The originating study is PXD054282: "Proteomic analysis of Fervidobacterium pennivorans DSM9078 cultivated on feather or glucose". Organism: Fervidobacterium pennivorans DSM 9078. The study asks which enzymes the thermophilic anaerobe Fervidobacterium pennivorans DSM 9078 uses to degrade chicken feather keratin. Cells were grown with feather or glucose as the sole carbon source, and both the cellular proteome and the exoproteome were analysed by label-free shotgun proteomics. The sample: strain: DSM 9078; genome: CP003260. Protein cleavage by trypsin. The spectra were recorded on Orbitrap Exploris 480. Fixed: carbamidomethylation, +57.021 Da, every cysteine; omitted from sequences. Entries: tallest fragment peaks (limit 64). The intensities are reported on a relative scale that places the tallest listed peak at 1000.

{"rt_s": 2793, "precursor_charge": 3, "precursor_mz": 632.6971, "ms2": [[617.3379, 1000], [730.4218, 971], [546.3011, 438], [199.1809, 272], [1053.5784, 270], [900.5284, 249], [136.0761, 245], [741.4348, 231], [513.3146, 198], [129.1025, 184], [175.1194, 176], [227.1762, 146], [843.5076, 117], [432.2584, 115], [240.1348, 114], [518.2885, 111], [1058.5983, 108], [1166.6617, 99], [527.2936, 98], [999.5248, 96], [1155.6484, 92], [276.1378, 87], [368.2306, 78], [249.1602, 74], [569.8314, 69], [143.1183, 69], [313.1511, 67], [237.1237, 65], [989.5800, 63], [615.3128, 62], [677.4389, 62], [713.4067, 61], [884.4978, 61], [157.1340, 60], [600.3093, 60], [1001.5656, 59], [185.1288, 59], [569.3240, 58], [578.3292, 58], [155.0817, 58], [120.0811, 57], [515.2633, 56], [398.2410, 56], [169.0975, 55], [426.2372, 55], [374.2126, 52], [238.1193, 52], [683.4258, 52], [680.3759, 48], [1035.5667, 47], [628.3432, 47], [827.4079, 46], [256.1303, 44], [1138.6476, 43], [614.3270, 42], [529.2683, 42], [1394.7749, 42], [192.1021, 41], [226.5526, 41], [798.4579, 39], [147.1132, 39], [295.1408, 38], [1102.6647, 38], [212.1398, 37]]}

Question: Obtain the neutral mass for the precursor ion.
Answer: By the relation M = (m/z − 1.00728) × 3, M is 1895.069 Da.

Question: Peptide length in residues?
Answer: It contains 19 residues.

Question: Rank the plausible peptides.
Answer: ILM(ox)KPAAPGTGIIANGTVR
Confidence: very high

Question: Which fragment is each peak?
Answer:
175.1194,y1
432.2584,y4
546.3011,y5
617.3379,y6
730.4218,y7
843.5076,y8
900.5284,y9
1058.5983,y11
1155.6484,y12
578.3292,y12²⁺
1394.7749,y15
227.1762,b2
374.2126,b3
741.4348,b7
1053.5784,b11
527.2936,b11²⁺
1166.6617,b12
600.3093,y6-NH3
569.3240,y12-H2O²⁺
677.4389,b7-CH4SO
989.5800,b11-CH4SO
1035.5667,b11-H2O
518.2885,b11-H2O²⁺
1102.6647,b12-CH4SO
199.1809,a2
155.0817,internal PG
157.1340,internal IA-CO
169.0975,internal PA
185.1288,internal IA
238.1193,internal PGT-H2O
240.1348,internal PAA
256.1303,internal PGT
276.1378,internal M(ox)K
313.1511,internal PGTG
368.2306,internal KPAA
426.2372,internal PGTGI
Further peaks fit a co-eluting peptide: YTDSNGIPQLR, 2+, precursor 632.32. Ions: y4 513.3146, y6 683.4258, y8 884.4978, y9 999.5248